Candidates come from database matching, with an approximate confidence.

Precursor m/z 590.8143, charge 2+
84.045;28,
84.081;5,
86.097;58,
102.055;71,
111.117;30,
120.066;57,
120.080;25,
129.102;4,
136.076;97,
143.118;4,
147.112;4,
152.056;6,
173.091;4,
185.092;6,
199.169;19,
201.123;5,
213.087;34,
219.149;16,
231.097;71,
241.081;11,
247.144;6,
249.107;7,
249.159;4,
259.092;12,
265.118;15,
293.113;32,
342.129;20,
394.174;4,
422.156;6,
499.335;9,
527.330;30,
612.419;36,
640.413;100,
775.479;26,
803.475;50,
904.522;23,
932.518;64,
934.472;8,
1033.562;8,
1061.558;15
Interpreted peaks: 120.066 -> y1+, 249.107 -> y2+, 527.330 -> b5+, 640.413 -> b6+, 803.475 -> b7+, 932.518 -> b8+, 1061.558 -> b9+, 102.055 -> y1-H2O+, 231.097 -> y2-H2O+, 499.335 -> a5+, 612.419 -> a6+, 775.479 -> a7+, 904.522 -> a8+, 1033.562 -> a9+, 201.123 -> IS internal, 241.081 -> EE-H2O internal, 259.092 -> EE internal, 265.118 -> YE-CO internal, 293.113 -> YE internal, 422.156 -> YEE internal, 84.045 -> imm E-H2O, 86.097 -> imm L/I, 136.076 -> imm Y
Top hit: RISGLIYEET
Reliability: secure
Lower-ranked matches: none in contention
Elemental formula: C52H85N13O18 | Mass error: +0.4 ppm | Bond coverage: 5 of 9 | Residues whose order the peaks leave open: R1-L5

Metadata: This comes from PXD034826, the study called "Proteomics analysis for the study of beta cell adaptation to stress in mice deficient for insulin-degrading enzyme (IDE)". The sample under study is from Mus musculus. Sample details: strain: NOD; material: pancreatic islets. Cleaved with trypsin. Analysis was carried out on timsTOF. Fragment peaks have been charge-reduced to 1+ wherever their charge could be determined.